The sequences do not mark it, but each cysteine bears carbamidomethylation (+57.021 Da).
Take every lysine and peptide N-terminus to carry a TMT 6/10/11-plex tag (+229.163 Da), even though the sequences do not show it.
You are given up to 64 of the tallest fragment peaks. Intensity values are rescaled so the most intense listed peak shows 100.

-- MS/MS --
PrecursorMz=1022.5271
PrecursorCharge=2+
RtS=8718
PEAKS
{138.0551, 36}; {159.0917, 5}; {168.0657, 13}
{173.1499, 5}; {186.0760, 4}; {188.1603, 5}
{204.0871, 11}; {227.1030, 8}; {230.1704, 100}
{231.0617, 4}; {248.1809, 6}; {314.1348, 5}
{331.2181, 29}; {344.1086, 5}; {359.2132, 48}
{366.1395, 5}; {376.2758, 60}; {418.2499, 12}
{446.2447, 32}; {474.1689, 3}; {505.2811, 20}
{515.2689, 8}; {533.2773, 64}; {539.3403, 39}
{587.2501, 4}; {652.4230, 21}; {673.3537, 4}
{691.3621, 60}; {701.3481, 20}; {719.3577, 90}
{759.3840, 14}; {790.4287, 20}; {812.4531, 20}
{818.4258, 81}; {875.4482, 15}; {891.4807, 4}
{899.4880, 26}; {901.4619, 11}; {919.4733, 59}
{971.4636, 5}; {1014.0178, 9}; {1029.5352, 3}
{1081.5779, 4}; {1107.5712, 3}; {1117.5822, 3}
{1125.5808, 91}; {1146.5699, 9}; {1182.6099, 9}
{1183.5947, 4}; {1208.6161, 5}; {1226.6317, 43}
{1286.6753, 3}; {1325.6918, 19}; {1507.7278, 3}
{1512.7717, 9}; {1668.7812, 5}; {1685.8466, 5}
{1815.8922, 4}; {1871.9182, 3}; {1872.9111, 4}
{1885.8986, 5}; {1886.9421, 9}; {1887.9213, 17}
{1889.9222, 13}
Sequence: ESSWVTPESCLYK
ID confidence: 0.99
Mods: only the fixed ones
Formula: C86[13C]8H144N18[15N]2O28S
Monoisotopic mass: 2043.0389 Da
Source protein: Ras GTPase-activating-like protein IQGAP2 (IQGAP2, Q13576)
Protein positions: 619-631
Taxon: Homo sapiens
Measured neutral mass: 2043.040 Da
Residues the ladder does not order: P7-E8
Fragment ions:
ion	m/z
Imm-W	159.0917
PE internal	227.1030
cleaved tag	230.1704
PES internal	314.1348
a1	331.2181
b1	359.2132
y1	376.2758
a2	418.2499
b2	446.2447
PESC internal	474.1689
a3	505.2811
b3-H2O	515.2689
b3	533.2773
y2	539.3403
PESCL internal	587.2501
y3	652.4230
a4	691.3621
b4-H2O	701.3481
b4	719.3577
a5	790.4287
y4	812.4531
b5	818.4258
a6	891.4807
y5	899.4880
b6-H2O	901.4619
b6	919.4733
parent-NH3++	1014.0178
y7-H2O	1107.5712
y7	1125.5808
y8-H2O	1208.6161
y8	1226.6317
y9	1325.6918
b12	1668.7812
y12	1685.8466

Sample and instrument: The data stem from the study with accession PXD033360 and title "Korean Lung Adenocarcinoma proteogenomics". Source organism: Homo sapiens. The sample: material: lung tissue; clinical group: never-smoker lung adenocarcinoma without EGFR or ALK alteration; extract: tryptic peptides, high-pH reversed-phase fraction, global proteome; fraction: 10. Digestion of the proteins employed trypsin. Instrument and fragmentation method: Q Exactive, HCD.